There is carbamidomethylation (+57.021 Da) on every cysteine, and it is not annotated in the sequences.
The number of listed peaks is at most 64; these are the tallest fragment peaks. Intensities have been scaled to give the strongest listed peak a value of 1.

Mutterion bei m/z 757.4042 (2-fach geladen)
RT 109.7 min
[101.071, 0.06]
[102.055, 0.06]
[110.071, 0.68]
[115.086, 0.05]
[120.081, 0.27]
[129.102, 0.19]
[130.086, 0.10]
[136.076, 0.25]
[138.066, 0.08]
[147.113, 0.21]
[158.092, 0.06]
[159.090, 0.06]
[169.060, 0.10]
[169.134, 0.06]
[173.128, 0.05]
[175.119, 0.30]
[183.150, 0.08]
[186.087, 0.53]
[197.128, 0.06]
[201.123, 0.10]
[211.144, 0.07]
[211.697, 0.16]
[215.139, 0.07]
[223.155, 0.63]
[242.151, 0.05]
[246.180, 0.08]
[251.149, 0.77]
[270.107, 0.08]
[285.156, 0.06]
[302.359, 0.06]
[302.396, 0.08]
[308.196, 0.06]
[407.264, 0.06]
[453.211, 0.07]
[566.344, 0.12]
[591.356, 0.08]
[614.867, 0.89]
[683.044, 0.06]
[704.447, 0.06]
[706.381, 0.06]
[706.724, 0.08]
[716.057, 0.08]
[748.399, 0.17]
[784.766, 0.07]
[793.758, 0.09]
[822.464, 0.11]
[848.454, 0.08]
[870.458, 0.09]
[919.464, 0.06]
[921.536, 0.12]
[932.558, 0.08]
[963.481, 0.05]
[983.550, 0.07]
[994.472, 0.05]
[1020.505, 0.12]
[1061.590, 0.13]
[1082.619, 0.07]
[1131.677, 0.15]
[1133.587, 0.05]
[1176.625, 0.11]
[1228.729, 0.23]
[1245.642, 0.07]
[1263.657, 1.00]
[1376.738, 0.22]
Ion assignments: {"102.055": "immonium E", "110.071": "immonium H", "120.081": "immonium F", "158.092": "y1-NH3", "173.128": "int. LS-CO", "175.119": "y1", "201.123": "int. LS", "223.155": "a2", "251.149": "b2", "453.211": "b4", "591.356": "y5", "704.447": "y6", "748.399": "precursor-H2O²⁺", "932.558": "y8", "994.472": "b9", "1061.590": "y9", "1176.625": "y10", "1245.642": "y11-H2O", "1263.657": "y11", "1376.738": "y12"}
Putative IDs: {"HLSDEEVLAFVVR": 0.99}
Mods: none; Calculated mass: 1512.7936 Da; Matched intensity: 48%; Cleavages seen: 9 of 12; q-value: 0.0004; Measured neutral mass: 1512.794 Da
Probably mixed in: GQVPPLVTTNFLVK (2+, m/z 756.94): y1 147.113, b2 186.087, y2 246.180, b3 285.156, y7 822.464, y8 921.536, y10 1131.677, y11 1228.729

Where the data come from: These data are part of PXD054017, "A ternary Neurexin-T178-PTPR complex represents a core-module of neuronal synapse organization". Species in the dataset: Mus musculus and Rattus norvegicus. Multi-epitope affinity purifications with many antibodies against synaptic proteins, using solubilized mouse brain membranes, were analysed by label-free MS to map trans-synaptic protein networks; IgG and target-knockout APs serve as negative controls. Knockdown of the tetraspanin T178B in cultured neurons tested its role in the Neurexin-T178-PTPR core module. Enzymatic digestion was performed using trypsin. Fragmentation method: HCD.